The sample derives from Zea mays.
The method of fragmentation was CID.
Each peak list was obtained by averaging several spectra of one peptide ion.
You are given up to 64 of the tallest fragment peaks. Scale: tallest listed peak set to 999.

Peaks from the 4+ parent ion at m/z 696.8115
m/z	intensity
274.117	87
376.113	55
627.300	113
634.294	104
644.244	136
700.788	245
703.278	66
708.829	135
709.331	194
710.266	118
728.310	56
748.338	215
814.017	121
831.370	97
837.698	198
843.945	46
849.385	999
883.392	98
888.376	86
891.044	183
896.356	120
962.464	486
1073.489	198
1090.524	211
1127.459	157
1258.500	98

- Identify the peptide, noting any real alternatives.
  {"IC(+57.02)ADGGANHIFDEMYQITNDEDKK": "confident"}

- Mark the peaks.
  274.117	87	b2
376.113	55	int DEM
627.300	113	y10++
634.294	104	y5
644.244	136	unassigned
700.788	245	b13++
703.278	66	unassigned
708.829	135	unassigned
709.331	194	unassigned
710.266	118	unassigned
728.310	56	unassigned
748.338	215	y6
814.017	121	y21+++
831.370	97	y7-H2O
837.698	198	y22+++
843.945	46	unassigned
849.385	999	y7
883.392	98	unassigned
888.376	86	y14++
891.044	183	y23+++
896.356	120	b9
962.464	486	y8
1073.489	198	y9-NH3
1090.524	211	y9
1127.459	157	unassigned
1258.500	98	unassigned

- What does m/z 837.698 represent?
  At m/z 837.698 the ion is y22+++, which denotes the last 22 residues (ADGGANHIFDEMYQITNDEDKK), charge 3+.

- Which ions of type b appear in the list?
  b2, b9 and b13.

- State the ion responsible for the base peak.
  The signal at m/z 849.385 is annotated y7: the last 7 residues (TNDEDKK), charge 1+.